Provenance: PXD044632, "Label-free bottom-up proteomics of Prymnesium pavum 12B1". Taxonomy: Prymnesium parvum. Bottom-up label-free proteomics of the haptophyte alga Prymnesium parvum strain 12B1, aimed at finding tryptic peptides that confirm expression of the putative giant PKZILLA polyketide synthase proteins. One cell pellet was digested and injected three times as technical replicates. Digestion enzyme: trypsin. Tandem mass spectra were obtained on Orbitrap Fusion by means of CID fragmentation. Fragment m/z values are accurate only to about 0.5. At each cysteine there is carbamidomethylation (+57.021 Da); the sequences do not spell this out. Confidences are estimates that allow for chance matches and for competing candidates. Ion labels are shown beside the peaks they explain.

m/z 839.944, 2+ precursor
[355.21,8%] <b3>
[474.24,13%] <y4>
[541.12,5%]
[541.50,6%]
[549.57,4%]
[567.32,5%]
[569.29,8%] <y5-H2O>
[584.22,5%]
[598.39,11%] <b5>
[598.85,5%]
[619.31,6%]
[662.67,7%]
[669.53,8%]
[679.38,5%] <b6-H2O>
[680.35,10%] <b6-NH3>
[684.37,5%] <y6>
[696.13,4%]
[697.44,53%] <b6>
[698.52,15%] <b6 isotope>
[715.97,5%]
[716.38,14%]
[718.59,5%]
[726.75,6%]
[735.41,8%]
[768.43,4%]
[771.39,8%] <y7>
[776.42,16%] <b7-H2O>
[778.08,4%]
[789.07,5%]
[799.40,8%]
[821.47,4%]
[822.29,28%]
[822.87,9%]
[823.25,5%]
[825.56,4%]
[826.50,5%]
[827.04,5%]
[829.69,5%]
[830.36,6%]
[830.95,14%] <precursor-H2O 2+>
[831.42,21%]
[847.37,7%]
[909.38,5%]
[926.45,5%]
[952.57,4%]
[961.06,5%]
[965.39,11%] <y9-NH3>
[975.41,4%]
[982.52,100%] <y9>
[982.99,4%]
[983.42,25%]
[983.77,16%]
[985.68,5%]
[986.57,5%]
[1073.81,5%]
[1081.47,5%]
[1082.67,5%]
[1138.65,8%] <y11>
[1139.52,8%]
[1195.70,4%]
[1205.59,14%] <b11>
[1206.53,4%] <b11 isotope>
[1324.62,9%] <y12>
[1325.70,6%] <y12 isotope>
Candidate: LIQWGVPNSPLPDSR
How sure: firm, 99%
Close rivals: n/a
Modifications: none | Formula: C76H119N21O22 | Explained intensity: 50% | Cleavages seen: 7 of 14 | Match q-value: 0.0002